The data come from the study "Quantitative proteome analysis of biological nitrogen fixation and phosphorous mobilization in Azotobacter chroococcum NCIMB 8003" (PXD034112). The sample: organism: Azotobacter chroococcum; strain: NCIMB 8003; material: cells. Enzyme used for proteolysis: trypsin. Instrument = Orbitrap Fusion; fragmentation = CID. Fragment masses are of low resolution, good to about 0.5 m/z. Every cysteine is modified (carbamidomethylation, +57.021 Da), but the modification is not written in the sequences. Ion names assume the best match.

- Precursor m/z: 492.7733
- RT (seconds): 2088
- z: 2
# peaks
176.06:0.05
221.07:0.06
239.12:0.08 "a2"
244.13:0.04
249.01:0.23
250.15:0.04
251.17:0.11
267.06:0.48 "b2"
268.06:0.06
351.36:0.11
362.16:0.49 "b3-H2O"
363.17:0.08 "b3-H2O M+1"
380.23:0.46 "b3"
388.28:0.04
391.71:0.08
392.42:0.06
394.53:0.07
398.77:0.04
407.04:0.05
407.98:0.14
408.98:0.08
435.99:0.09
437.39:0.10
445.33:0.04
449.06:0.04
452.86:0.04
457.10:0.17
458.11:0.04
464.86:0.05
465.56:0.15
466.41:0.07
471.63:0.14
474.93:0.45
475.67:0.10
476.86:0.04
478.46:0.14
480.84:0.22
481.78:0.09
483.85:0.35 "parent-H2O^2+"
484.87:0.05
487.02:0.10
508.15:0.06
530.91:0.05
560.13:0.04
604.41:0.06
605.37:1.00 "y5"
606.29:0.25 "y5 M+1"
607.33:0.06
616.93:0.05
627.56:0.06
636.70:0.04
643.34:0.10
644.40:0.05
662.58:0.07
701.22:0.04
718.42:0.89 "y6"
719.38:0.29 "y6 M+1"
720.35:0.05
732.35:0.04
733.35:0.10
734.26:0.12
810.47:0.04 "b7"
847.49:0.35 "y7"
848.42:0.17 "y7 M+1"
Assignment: HELPGLYR
Reliability: confident
Also possible: none in contention
Modified residues: none
Precursor mass error: +13.4 ppm
Backbone bonds with an ion: 4 of 7
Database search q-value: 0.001
Measured neutral mass: 983.532 Da
Stretches of unproven order: P4-Y7